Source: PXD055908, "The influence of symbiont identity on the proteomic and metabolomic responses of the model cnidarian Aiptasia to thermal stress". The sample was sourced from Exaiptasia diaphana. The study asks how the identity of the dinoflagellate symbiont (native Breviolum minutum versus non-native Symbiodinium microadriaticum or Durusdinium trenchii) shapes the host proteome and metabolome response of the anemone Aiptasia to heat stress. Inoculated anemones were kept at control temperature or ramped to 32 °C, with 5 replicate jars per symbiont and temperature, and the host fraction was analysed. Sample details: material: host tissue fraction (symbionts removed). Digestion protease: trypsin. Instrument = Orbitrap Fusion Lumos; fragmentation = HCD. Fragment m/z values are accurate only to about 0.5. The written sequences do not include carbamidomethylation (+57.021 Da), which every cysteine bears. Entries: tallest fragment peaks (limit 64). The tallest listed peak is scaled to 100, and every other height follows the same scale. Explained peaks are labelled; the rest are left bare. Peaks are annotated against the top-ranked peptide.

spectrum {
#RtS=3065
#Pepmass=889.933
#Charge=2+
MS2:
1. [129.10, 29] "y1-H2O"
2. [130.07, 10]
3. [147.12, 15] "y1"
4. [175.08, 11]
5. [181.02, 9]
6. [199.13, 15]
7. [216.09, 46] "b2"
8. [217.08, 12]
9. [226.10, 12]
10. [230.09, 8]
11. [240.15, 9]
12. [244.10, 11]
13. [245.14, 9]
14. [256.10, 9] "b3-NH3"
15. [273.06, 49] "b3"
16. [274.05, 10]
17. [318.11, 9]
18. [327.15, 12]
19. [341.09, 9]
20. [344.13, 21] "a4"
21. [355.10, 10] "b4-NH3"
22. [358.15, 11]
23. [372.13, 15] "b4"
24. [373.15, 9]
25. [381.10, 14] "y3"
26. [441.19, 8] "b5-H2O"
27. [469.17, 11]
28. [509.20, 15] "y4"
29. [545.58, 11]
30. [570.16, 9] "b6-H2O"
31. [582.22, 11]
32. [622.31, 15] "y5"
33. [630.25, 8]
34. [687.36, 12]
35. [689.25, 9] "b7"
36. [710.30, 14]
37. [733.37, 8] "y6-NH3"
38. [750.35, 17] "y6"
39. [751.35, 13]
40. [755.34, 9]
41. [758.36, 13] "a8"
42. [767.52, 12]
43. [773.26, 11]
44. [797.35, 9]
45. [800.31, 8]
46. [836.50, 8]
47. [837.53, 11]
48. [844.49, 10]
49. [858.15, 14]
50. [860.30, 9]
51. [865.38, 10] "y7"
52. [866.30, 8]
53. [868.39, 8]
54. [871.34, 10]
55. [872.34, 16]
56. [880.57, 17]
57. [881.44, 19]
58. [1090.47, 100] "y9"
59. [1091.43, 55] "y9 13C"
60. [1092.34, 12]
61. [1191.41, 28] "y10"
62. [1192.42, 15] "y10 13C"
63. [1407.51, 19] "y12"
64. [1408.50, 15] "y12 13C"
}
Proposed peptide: SQGVSETPQDQLQSFK
Conf.: high, 99%
Could also be: none
Modifications: none
Chemical formula: C75H119N21O29
Calculated monoisotopic mass: 1777.8483 Da
Backbone bonds with an ion: 11 of 15
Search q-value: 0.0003
Protein: EF-hand domain-containing protein (A0A913XKH1)
Location: 223-238
Species: Exaiptasia diaphana
Observed mass: 1777.851 Da
Order taken from the database: S1-Q2, S5-E6, P8-Q9, S14-F15